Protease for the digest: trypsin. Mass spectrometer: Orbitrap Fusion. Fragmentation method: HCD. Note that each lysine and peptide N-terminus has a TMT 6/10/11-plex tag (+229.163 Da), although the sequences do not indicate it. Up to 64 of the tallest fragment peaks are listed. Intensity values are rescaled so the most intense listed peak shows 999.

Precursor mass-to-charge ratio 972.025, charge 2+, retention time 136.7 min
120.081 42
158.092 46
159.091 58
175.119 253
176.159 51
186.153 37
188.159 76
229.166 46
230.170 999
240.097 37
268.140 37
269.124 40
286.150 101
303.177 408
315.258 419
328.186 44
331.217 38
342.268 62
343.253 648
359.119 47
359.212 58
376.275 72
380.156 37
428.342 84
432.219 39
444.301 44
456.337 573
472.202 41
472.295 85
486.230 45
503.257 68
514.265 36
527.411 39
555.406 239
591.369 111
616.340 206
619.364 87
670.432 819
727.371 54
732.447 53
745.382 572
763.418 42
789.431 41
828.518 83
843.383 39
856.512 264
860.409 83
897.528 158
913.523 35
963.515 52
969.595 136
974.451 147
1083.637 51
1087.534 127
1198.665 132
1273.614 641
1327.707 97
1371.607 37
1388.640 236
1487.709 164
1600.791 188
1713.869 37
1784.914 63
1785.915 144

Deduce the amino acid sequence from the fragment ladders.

The precursor ion (m/z 972.025, charge 2+) has a neutral mass of 1942.035 Da.

y-ion series, C-terminus onward, starting at 19.018 (water plus a proton):
y1 175.119: +156.101 = R
y2 303.177: +128.058 = Q
y3 432.219: +129.042 = E
y4 503.257: +71.038 = A
y5 616.340: +113.083 = L/I
y6 745.382: +129.042 = E
y7 860.409: +115.027 = D
y8 974.451: +114.042 = N
y9 1087.534: +113.083 = L/I
y10 1273.614: +186.080 = W
y11 1388.640: +115.026 = D
y12 1487.709: +99.069 = V
y13 1600.791: +113.082 = L/I
Delta mass, final y ion to intact peptide (MH+): 342.25 = L/I with the terminal +229.16

Reading from the N-terminal end, the b series starts at a proton (1.007):
b1 343.253: +342.246 = L/I with the terminal +229.16
b2 456.337: +113.084 = L/I
b3 555.406: +99.069 = V
b4 670.432: +115.026 = D
b5 856.512: +186.080 = W
b6 969.595: +113.083 = L/I
b7 1083.637: +114.042 = N
b8 1198.665: +115.028 = D
b9 1327.707: +129.042 = E

The matched peptide is ILVDWINDELAEQR, calculated mass 1942.036 Da. The ladders do not distinguish L from I.

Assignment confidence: 99%
Marked peaks:
- 158.092: y1-NH3
- 159.091: W immonium
- 175.119: y1
- 230.170: cleaved tag
- 286.150: y2-NH3
- 303.177: y2
- 315.258: a1
- 328.186: int(LVD)
- 343.253: b1
- 359.119: int(NDE)
- 428.342: a2
- 432.219: y3
- 456.337: b2
- 472.202: int(INDE)
- 486.230: y4-NH3
- 503.257: y4
- 514.265: int(LVDW)
- 527.411: a3
- 555.406: b3
- 616.340: y5
- 670.432: b4
- 727.371: y6-H2O
- 745.382: y6
- 828.518: a5
- 843.383: y7-NH3
- 856.512: b5
- 860.409: y7
- 963.515: precursor-NH3(2+)
- 969.595: b6
- 974.451: y8
- 1083.637: b7
- 1087.534: y9
- 1198.665: b8
- 1273.614: y10
- 1327.707: b9
- 1371.607: y11-NH3
- 1388.640: y11
- 1487.709: y12
- 1600.791: y13